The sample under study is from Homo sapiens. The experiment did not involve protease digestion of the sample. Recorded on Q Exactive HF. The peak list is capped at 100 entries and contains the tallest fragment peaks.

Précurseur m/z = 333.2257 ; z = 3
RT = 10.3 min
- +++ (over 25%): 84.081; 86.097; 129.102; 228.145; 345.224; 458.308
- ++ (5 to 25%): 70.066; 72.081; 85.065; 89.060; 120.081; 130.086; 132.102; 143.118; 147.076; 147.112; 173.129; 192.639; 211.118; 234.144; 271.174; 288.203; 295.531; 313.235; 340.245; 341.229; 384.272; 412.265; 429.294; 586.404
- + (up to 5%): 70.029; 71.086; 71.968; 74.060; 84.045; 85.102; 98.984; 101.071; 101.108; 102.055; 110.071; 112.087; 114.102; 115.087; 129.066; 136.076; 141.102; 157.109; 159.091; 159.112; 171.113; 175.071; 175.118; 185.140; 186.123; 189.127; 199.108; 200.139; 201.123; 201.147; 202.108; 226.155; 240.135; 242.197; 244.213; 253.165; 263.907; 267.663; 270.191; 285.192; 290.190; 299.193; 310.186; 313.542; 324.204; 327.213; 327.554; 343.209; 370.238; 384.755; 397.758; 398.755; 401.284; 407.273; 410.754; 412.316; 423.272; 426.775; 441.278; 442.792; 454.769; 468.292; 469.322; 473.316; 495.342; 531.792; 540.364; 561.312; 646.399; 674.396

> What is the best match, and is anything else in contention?
ARIAKGLRL
Reliability: 99%

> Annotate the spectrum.
84.081	K-NH3 immonium
86.097	L/I immonium
101.108	K immonium
112.087	R-NH3 immonium
132.102	y1
201.147	y3++
211.118	b2-NH3
228.145	b2
270.191	y2-H2O
271.174	y2-NH3
285.192	y5-NH3++
288.203	y2
290.190	b6-H2O++
299.193	b6++
313.235	a3
324.204	b3-NH3
327.213	int(GLR)
327.554	precursor-NH3+++
341.229	b3
384.272	a4
401.284	y3
412.265	b4
441.278	y4-NH3
458.308	y4
469.322	int(RIAK)
540.364	b5
586.404	y5

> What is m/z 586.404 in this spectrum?
m/z 586.404 represents y5, namely the last 5 residues (KGLRL), charge 1+.

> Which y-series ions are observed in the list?
y1, y2, y3, y4 and y5.

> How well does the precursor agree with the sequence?
Taking 333.2258 as the calculated m/z, the error equals -0.4 ppm.